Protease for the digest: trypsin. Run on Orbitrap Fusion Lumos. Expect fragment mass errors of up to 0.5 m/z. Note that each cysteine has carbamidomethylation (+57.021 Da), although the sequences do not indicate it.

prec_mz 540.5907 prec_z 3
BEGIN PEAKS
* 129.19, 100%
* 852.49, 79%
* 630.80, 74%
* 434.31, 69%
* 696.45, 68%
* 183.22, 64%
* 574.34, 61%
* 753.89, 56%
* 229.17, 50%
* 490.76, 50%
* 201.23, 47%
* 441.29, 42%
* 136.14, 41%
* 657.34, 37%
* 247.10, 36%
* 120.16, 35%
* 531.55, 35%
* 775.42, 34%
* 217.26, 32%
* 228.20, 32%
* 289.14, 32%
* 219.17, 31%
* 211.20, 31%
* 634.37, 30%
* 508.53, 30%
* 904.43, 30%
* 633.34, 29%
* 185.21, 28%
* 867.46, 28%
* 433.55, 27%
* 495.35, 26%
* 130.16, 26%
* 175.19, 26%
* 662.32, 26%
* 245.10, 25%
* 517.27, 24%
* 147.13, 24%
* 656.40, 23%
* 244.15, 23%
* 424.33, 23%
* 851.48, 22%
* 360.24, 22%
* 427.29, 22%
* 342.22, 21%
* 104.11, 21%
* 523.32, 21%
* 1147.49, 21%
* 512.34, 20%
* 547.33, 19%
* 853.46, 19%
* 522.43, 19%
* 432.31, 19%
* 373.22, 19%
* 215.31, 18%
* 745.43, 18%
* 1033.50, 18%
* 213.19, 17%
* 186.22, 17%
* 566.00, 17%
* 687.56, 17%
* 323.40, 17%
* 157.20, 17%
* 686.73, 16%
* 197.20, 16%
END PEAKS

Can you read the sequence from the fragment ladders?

The neutral mass calculated from the precursor m/z 540.5907 and charge 3+ is 1618.750 Da.

In the y series, reading runs from the C-terminus and begins at water plus a proton (19.018):
y1 175.19: +156.17 = R
y3 432.31: +257.12 = a gap (could be A + W, or C(+57.02) + P, or E + K/Q, or R + T, in either order)
y4 547.33: +115.02 = D
y5 662.32: +114.99 = D
y6 775.42: +113.10 = L/I
y7 904.43: +129.01 = E
y8 1033.50: +129.07 = E
y9 1147.49: +113.99 = N
Remaining mass between the last y ion and MH+: 472.27 = an open gap

b series, N-terminal end first, starting from the mass of a proton (1.007):
b2 229.17: +228.16 = a gap (could be D + L/I, or E + V, or M + P, or N + N, in either order)
b3 360.24: +131.07 = M

Joining the ladders at b 360.24 and y 1147.49: 113.03 = L/I

Together the steps give [228.16 Da]MLNEELDD[257.12 Da]R, with each open stretch written as its mass. Any L could be I.

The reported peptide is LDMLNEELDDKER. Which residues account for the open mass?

LD weighs 228.111, for the gap of 228.16.
KE weighs 257.138, for the gap of 257.12.
The whole peptide comes to 1618.751 Da, against 1618.750 measured.

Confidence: 99%
Peak identities: 630.80 [y10++], 696.45 [y11++], 574.34 [y9++], 753.89 [y12++], 229.17 [b2], 201.23 [a2], 775.42 [y6], 211.20 [b2-H2O], 904.43 [y7], 175.19 [y1], 662.32 [y5], 517.27 [y8++], 360.24 [b3], 342.22 [b3-H2O], 104.11 [Imm-M], 1147.49 [y9], 547.33 [y4], 432.31 [y3], 1033.50 [y8], 687.56 [y11-H2O++], 157.20 [y1-H2O]